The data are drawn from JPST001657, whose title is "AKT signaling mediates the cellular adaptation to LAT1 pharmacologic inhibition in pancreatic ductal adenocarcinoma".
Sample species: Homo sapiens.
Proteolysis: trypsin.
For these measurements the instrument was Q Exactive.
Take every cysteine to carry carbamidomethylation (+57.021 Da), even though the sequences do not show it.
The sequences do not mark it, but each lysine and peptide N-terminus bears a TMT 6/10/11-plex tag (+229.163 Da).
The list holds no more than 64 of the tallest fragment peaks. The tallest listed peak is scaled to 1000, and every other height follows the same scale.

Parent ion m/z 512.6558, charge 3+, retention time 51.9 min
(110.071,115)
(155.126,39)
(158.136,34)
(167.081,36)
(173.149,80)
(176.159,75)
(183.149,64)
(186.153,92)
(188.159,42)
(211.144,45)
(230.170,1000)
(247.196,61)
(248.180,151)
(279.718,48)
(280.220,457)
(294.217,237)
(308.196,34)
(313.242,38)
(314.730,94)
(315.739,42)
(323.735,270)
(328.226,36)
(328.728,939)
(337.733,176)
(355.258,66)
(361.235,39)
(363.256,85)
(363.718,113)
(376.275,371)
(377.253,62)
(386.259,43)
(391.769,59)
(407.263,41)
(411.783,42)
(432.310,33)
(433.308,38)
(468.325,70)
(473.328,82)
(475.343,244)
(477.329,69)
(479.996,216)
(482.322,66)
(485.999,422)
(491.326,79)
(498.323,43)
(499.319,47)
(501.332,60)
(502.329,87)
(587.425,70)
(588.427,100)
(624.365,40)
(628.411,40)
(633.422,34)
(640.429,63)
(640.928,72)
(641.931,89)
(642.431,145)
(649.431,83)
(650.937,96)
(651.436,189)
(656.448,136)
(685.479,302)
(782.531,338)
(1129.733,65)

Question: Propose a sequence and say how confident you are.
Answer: KS(ph)PPLVK - very high, 99%

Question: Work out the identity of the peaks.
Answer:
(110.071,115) unassigned
(155.126,39) unassigned
(158.136,34) unassigned
(167.081,36) unassigned
(173.149,80) unassigned
(176.159,75) unassigned
(183.149,64) unassigned
(186.153,92) unassigned
(188.159,42) unassigned
(211.144,45) unassigned
(230.170,1000) whole tag
(247.196,61) unassigned
(248.180,151) unassigned
(279.718,48) unassigned
(280.220,457) unassigned
(294.217,237) b1++
(308.196,34) int. PPL
(313.242,38) unassigned
(314.730,94) unassigned
(315.739,42) unassigned
(323.735,270) unassigned
(328.226,36) unassigned
(328.728,939) b2-H3PO4++
(337.733,176) unassigned
(355.258,66) unassigned
(361.235,39) unassigned
(363.256,85) unassigned
(363.718,113) unassigned
(376.275,371) y1+
(377.253,62) b3-H3PO4++
(386.259,43) unassigned
(391.769,59) y5++
(407.263,41) int. PPLV
(411.783,42) unassigned
(432.310,33) unassigned
(433.308,38) unassigned
(468.325,70) unassigned
(473.328,82) unassigned
(475.343,244) y2+
(477.329,69) unassigned
(479.996,216) precursor-H3PO4+++
(482.322,66) b5-H3PO4++
(485.999,422) unassigned
(491.326,79) unassigned
(498.323,43) unassigned
(499.319,47) unassigned
(501.332,60) unassigned
(502.329,87) unassigned
(587.425,70) b1+
(588.427,100) y3+
(624.365,40) unassigned
(628.411,40) unassigned
(633.422,34) unassigned
(640.429,63) unassigned
(640.928,72) unassigned
(641.931,89) unassigned
(642.431,145) unassigned
(649.431,83) unassigned
(650.937,96) unassigned
(651.436,189) unassigned
(656.448,136) b2-H3PO4+
(685.479,302) y4+
(782.531,338) y5+
(1129.733,65) unassigned

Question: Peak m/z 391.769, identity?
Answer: m/z 391.769 is labelled y5++, which refers to the last 5 residues (PPLVK), charge 2+.

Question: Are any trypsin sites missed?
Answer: 1, C-terminal to K1.